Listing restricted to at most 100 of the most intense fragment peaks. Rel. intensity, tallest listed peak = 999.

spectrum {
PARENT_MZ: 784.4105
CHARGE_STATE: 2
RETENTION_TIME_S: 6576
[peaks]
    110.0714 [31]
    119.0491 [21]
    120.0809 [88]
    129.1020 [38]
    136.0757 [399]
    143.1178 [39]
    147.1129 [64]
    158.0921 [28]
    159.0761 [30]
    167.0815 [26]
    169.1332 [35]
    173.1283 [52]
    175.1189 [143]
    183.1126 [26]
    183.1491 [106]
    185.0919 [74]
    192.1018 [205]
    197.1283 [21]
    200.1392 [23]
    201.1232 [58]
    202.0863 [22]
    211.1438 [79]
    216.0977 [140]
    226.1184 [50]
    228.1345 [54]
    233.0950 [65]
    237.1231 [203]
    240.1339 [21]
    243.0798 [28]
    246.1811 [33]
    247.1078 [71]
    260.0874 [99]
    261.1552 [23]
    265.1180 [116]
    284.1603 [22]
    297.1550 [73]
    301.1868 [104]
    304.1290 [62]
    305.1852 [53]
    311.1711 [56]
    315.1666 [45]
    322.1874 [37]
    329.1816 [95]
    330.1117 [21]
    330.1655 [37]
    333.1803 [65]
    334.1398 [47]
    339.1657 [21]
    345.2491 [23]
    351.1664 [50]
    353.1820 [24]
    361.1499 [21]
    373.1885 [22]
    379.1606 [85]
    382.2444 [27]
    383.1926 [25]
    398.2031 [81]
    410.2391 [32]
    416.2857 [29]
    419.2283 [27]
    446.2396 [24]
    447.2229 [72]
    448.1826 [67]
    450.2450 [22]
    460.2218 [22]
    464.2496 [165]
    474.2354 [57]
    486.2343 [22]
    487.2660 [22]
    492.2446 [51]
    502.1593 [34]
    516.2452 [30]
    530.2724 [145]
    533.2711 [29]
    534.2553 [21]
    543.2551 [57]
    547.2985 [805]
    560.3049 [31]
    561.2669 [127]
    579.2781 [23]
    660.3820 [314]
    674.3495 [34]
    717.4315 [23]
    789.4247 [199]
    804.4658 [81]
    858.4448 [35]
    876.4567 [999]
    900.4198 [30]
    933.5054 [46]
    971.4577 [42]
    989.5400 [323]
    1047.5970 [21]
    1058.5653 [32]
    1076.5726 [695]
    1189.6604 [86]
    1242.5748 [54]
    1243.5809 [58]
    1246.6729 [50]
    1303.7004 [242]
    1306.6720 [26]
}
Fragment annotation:
mz,ion
175.1189,y(1)
322.1874,y(2)
450.2450,y(3)
547.2985,y(4)
660.3820,y(5)
789.4247,y(6)
876.4567,y(7)
989.5400,y(8)
1076.5726,y(9)
1189.6604,y(10)
1246.6729,y(11)
1303.7004,y(12)
265.1180,b(2)
379.1606,b(4)
492.2446,b(5)
579.2781,b(6)
158.0921,y(1)-NH3
530.2724,y(4)-NH3
858.4448,y(7)-H2O
1058.5653,y(9)-H2O
247.1078,b(2)-H2O
304.1290,b(3)-H2O
361.1499,b(4)-H2O
474.2354,b(5)-H2O
561.2669,b(6)-H2O
674.3495,b(7)-H2O
237.1231,a(2)
351.1664,a(4)
464.2496,a(5)
159.0761,internal TG
173.1283,internal LS-CO
183.1126,internal LS-H2O
183.1491,internal IP-CO
201.1232,internal LS
211.1438,internal IP
216.0977,internal TGG
226.1184,internal PQ
228.1345,internal GGL
315.1666,internal GGLS
329.1816,internal TGGL
330.1655,internal ISE
373.1885,internal PQF
120.0809,imm F
136.0757,imm Y
Ranked matches:
1) YTGGLSISEIPQFR: firm, 99%
Monoisotopic mass: 1566.8042 Da
Error: +1.4 ppm
Explained intensity: 73%
Cleavages seen: 12 of 13
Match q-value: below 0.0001
Source protein: Dihydropyrimidine dehydrogenase [NADP(+)] (dpydb, A0A8C4DAH5)
Probably co-isolated: EMSGDLESGMLAVVK, charge 2, m/z 783.38; its peaks: y(1) 147.1129, y(2) 246.1811, y(3) 345.2491, y(4) 416.2857, y(7) 717.4315, y(8) 804.4658, y(9) 933.5054

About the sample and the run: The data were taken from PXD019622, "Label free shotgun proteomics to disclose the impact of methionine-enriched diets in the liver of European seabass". In terms of species, the sample is from Dicentrarchus labrax. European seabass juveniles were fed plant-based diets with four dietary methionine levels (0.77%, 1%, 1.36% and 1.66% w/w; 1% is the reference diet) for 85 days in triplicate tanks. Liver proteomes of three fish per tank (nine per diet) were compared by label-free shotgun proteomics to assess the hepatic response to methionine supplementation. Protein digestion was performed with trypsin. Instrument for these spectra: Q Exactive.